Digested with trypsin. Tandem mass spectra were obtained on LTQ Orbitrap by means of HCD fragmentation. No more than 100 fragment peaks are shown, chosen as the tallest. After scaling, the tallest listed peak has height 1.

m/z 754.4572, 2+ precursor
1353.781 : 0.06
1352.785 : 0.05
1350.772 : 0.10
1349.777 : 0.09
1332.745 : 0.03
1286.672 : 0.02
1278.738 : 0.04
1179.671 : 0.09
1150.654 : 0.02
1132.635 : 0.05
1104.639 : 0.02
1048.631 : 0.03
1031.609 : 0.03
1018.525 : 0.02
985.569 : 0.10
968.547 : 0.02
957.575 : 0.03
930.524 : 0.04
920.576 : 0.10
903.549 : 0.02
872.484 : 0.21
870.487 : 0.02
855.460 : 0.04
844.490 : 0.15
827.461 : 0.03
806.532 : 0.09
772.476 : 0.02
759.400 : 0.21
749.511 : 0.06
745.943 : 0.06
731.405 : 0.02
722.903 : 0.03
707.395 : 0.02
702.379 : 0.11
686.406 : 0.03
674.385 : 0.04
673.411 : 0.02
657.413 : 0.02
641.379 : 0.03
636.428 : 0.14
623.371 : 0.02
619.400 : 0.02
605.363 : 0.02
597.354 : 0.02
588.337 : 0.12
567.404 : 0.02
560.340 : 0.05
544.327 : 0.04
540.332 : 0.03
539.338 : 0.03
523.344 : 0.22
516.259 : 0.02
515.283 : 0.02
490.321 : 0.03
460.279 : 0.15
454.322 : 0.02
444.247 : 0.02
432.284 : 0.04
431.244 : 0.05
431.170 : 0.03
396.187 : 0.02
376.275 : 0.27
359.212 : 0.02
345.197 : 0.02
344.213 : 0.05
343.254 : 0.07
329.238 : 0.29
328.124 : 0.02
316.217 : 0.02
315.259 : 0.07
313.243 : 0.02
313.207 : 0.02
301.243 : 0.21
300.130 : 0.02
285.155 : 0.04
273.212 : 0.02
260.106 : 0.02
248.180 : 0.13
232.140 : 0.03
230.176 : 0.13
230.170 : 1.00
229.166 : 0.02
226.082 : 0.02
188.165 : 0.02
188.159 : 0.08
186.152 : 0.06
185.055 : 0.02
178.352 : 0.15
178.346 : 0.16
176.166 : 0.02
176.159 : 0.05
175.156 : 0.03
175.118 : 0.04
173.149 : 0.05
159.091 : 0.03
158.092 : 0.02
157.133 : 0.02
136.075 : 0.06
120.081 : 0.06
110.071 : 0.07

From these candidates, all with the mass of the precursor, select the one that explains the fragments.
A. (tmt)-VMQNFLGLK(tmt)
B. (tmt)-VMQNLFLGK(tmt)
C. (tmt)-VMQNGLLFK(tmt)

Selected: C, (tmt)-VMQNGLLFK(tmt). b and y ions matched in the spectrum: 10 for A, 10 for B and 16 for C.

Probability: 0.99
Identified fragments:
120.081  imm. F
230.170  cleaved tag
260.106  MQ internal
285.155  NGL internal
300.130  QNG internal
301.243  a(1)
329.238  b(1)
376.275  y(1)
431.170  MQNG internal
432.284  a(2)
460.279  b(2)
523.344  y(2)
560.340  a(3)
588.337  b(3)
619.400  y(3)-NH3
636.428  y(3)
674.385  a(4)
702.379  b(4)
731.405  a(5)
745.943  p-NH3++
749.511  y(4)
759.400  b(5)
806.532  y(5)
844.490  a(6)
855.460  b(6)-NH3
872.484  b(6)
903.549  y(6)-NH3
920.576  y(6)
957.575  a(7)
968.547  b(7)-NH3
985.569  b(7)
1031.609  y(7)-NH3
1048.631  y(7)
1104.639  a(8)
1132.635  b(8)
1179.671  y(8)